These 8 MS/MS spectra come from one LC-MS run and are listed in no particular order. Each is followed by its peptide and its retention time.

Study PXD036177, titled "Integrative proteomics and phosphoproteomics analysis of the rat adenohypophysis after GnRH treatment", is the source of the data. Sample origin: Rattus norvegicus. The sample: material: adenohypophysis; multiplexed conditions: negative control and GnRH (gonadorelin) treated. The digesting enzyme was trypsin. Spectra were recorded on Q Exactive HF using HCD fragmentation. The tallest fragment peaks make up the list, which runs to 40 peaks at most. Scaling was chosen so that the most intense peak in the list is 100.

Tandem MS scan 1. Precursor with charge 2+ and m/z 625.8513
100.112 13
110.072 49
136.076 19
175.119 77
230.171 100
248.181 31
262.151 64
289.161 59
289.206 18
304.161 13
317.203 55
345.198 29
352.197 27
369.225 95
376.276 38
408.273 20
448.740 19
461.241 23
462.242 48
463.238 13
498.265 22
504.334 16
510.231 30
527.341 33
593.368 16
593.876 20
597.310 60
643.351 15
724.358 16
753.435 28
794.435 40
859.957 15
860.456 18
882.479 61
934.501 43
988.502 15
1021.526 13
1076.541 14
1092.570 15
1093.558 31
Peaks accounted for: 175.119 y(1) +R; 369.225 y(3) +PP; 498.265 y(4) +E; 724.358 y(6) +PQ[+0.9840]; 934.501 y(8) +PL; 317.203 b(1) +[+229.1629]-S; 527.341 b(3) +PL; 753.435 b(5) +PQ[+0.9840]; 882.479 b(6) +E; 352.197 y(3)-NH3; 289.206 a(1); 230.171 whole tag
Call: [+229.1629]-SPLPQ[+0.9840]EPPR 98%
Retention time: 25.3 min

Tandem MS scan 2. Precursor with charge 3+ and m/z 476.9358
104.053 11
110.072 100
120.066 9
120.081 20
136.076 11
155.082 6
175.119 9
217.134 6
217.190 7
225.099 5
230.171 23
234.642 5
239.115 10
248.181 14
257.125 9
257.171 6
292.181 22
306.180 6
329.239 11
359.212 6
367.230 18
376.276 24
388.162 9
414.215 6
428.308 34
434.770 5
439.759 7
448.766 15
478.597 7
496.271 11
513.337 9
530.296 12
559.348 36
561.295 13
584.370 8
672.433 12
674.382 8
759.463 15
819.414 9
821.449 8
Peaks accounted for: 120.066 y(1) +T; 257.125 y(2) +H; 329.239 b(1) +[+229.1629]-V; 428.308 b(2) +V; 559.348 b(3) +M; 672.433 b(4) +L; 759.463 b(5) +S; 448.766 b(6) 2+ +H; 530.296 b(7) 2+ +Y; 239.115 y(2)-H2O; 439.759 b(6)-H2O 2+; 225.099 int. SH; 388.162 int. SHY; 414.215 int. HYI; 104.053 imm. M; 110.072 imm. H; 136.076 imm. Y; 230.171 whole tag
Call: [+229.1629]-VVMLSHYIHT 99%
Retention time: 42.9 min

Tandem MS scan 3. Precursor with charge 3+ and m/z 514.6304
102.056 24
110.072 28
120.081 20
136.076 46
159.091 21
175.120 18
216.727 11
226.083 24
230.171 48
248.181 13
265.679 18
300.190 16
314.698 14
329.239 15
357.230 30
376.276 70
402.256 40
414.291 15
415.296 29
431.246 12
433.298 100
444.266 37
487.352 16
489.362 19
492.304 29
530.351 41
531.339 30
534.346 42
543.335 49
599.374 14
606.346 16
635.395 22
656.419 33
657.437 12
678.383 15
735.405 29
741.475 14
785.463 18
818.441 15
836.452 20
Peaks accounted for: 376.276 y(1) +K[+229.1629]; 433.298 y(2) +G; 534.346 y(3) +T; 635.395 y(4) +T; 329.239 b(1) +[+229.1629]-V; 492.304 b(2) +Y; 678.383 b(3) +W; 735.405 b(4) +G; 836.452 b(5) +T; 818.441 b(5)-H2O; 136.076 imm. Y; 159.091 imm. W; 230.171 whole tag
Call: [+229.1629]-VYWGTATTGK[+229.1629] 99%
Retention time: 37.6 min

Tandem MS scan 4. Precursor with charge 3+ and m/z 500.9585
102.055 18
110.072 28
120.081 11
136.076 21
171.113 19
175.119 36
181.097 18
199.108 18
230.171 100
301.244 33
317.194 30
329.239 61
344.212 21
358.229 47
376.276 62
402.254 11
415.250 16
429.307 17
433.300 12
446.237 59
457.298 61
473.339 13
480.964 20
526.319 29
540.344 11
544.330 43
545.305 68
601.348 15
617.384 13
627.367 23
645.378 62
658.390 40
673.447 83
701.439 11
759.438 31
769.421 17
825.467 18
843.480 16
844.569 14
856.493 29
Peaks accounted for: 175.119 y(1) +R; 317.194 y(3) +AA; 446.237 y(4) +E; 545.305 y(5) +V; 658.390 y(6) +L; 759.438 y(7) +T; 856.493 y(8) +P; 358.229 b(1) +[+229.1629]-Q; 457.298 b(2) +V; 544.330 b(3) +S; 645.378 b(4) +T; 843.480 b(6) +PT; 526.319 b(3)-H2O; 627.367 b(4)-H2O; 825.467 b(6)-H2O; 429.307 a(2); 617.384 a(4); 171.113 int. TP-CO; 181.097 int. TP-H2O; 199.108 int. TP; 102.055 imm. E; 230.171 whole tag
Call: [+229.1629]-QVSTPTLVEAAR 99%
Retention time: 31.4 min

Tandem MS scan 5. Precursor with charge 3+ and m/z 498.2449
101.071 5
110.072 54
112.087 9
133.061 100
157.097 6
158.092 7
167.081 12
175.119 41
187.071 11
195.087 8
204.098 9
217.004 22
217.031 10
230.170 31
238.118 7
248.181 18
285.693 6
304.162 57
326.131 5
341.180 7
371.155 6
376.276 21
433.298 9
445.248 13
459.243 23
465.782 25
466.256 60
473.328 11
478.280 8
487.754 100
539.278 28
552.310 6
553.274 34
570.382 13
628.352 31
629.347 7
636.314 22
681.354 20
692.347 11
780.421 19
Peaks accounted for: 133.061 y(1) +N; 204.098 y(2) +A; 552.310 b(3) +[+229.1629]-GQH; 681.354 b(4) +E; 341.180 b(4) 2+; 780.421 b(5) +V; 459.243 b(6) 2+ +H; 487.754 b(7) 2+ +G; 553.274 b(8) 2+ +M; 187.071 y(2)-NH3; 371.155 y(4)-NH3; 636.314 b(10)-H2O 2+; 195.087 int. HG; 326.131 int. HGM; 101.071 imm. Q; 110.072 imm. H; 230.170 whole tag
Call: [+229.1629]-GQHEVHGMPSAN 99%
Retention time: 11.6 min

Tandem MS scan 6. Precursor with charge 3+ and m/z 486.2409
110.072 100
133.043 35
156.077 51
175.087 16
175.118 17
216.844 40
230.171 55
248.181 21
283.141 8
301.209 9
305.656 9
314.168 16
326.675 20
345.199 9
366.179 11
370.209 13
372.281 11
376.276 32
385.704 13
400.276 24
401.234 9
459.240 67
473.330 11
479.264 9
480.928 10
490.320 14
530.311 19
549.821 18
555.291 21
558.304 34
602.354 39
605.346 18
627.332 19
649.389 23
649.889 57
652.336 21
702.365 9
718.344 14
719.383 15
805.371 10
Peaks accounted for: 156.077 y(1) +H; 370.209 y(3) +TI; 555.291 y(6) +GGA; 652.336 y(7) +P; 326.675 y(7) 2+; 345.199 b(1) +[+229.1629]-D; 459.240 b(2) +N; 558.304 b(3) +V; 718.344 b(4) +C[+57.0215]; 805.371 b(5) +S; 530.311 a(3); 283.141 int. PGGA; 110.072 imm. H; 133.043 imm. C(cam); 230.171 whole tag
Call: [+229.1629]-DNVC[+57.0215]SPGGATIH 99%
Retention time: 19.4 min

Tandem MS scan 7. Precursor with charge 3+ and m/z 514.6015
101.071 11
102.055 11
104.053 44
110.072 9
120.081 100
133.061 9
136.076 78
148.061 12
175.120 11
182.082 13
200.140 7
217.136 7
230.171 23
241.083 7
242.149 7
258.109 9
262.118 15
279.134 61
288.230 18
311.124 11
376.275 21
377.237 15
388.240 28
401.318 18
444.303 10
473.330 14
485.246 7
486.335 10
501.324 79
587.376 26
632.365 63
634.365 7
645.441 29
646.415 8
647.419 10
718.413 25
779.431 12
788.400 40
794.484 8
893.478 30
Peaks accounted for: 182.082 y(1) +Y; 279.134 y(2) +P; 388.240 b(2) +[+229.1629]-SA; 501.324 b(3) +L; 632.365 b(4) +M; 779.431 b(5) +F; 893.478 b(6) +N; 473.330 a(3); 242.149 int. LQ; 258.109 int. QE; 262.118 int. FN; 101.071 imm. Q; 102.055 imm. E; 104.053 imm. M; 120.081 imm. F; 136.076 imm. Y; 230.171 whole tag
Call: [+229.1629]-SALMFNLQEPY 99%
Retention time: 51.0 min

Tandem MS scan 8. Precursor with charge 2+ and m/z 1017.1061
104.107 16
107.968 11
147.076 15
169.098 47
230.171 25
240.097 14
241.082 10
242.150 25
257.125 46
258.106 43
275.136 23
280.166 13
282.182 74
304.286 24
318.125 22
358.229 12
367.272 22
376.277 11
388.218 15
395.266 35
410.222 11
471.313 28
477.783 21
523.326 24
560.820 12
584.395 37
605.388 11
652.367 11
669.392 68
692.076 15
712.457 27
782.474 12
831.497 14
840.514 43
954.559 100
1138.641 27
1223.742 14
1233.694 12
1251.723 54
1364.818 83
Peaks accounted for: 147.076 y(1) +Q; 275.136 y(2) +Q; 388.218 y(3) +L; 669.392 y(6) +PAL; 782.474 y(7) +L; 358.229 b(1) +[+229.1629]-Q; 471.313 b(2) +I; 584.395 b(3) +I; 712.457 b(4) +Q; 840.514 b(5) +Q; 954.559 b(6) +N; 1138.641 b(8) +PS; 1251.723 b(9) +L; 1364.818 b(10) +L; 257.125 y(2)-H2O; 258.106 y(2)-NH3; 652.367 y(6)-NH3; 169.098 int. PA; 242.150 int. IQ; 282.182 int. LPA; 395.266 int. LLPA; 523.326 int. PALLQ; 230.171 whole tag
Call: [+229.1629]-QIIQQNPSLLPALLQQ 99%
Retention time: 52.8 min